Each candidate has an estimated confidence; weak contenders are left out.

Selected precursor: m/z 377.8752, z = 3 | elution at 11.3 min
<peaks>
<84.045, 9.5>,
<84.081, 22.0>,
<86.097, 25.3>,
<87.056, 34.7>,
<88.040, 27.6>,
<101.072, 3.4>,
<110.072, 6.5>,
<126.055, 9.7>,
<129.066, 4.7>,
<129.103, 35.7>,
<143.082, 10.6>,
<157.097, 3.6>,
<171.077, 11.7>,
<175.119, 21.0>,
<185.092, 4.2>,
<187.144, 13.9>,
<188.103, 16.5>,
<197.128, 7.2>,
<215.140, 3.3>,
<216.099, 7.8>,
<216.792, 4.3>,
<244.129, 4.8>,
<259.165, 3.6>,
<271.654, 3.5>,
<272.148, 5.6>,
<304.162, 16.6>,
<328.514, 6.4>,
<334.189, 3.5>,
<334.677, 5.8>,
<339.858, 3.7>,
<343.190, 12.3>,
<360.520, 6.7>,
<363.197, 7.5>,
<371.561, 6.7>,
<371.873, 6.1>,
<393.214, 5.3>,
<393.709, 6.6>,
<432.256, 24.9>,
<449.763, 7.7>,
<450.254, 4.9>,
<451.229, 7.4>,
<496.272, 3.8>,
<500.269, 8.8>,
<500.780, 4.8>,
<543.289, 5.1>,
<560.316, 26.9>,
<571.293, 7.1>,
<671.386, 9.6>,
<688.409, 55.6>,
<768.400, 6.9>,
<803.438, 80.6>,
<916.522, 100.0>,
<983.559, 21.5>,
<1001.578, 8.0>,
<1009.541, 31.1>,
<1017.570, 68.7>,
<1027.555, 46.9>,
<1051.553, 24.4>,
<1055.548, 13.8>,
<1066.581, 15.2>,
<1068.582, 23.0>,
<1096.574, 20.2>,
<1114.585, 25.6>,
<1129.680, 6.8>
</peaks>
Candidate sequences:
1) NTLDKQKER 99%
Molecular formula: C46H82N16O17
Theoretical neutral mass: 1130.6044 Da
Precursor mass error: -0.5 ppm
Explained intensity: 60%
From protein: Dedicator of cytokinesis protein 7 (DOCK7, Q96N67)
Residues: 141-149
Species: Homo sapiens
Order not fixed by the main ion series: none
Peak labels:
84.045: immonium E-H2O
84.081: immonium K-NH3
86.097: immonium L/I
87.056: a1
88.040: immonium D
101.072: immonium Q
175.119: y1
187.144: int TL-CO
188.103: a2
197.128: int TL-H2O
215.140: int TL
216.099: b2
244.129: int DK
271.654: y4-H2O^2
272.148: y4-NH3^2
304.162: y2
371.873: precursor-H2O^3
393.214: y6-H2O^2
393.709: y6-NH3^2
432.256: y3
449.763: y7-H2O^2
450.254: y7-NH3^2
500.780: y8-NH3^2
543.289: y4-NH3
560.316: y4
671.386: y5-NH3
688.409: y5
803.438: y6
916.522: y7
1017.570: y8

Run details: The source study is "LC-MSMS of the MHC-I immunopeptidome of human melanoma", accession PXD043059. Species sampled: Homo sapiens. Sample details: extract: MHC class I immunoprecipitated peptides. Protease digestion: not performed. MS used: orbitrap.